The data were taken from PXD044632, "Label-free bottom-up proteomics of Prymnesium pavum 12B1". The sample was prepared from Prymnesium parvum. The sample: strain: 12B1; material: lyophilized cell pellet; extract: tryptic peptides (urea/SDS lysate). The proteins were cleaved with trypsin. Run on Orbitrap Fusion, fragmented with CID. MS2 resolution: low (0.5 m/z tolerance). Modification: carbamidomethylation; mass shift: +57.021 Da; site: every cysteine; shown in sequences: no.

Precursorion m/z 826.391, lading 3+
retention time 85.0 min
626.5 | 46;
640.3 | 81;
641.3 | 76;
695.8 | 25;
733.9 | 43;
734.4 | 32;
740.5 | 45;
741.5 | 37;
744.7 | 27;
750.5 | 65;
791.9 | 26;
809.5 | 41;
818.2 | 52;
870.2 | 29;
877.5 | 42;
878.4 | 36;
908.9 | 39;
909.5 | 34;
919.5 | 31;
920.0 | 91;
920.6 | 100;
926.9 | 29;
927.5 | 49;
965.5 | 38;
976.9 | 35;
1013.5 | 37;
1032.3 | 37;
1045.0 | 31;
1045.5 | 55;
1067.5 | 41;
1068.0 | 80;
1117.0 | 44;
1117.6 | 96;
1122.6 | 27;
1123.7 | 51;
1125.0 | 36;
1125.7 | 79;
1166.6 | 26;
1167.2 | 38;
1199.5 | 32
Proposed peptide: TQCHIWADADECLHNPIAVVK
Match probability: 90%
Molecular formula: C107H165N31O33S2 | Share of listed intensity explained: 21% | Organism: Prymnesium parvum | Measured neutral mass: 2476.151 Da | Residues whose order the peaks leave open: T1-Q2, C3-I5, W6-L13, P16-A18, V20-K21
Matched peaks: 626.5 (y6) | 640.3 (b5 or y11²⁺) | 740.5 (y7) | 791.9 (b13-H2O²⁺) | 877.5 (y8) | 919.5 (y16²⁺) | 1067.5 (b18²⁺) | 1117.0 (b19²⁺) | 1125.0 (y19²⁺)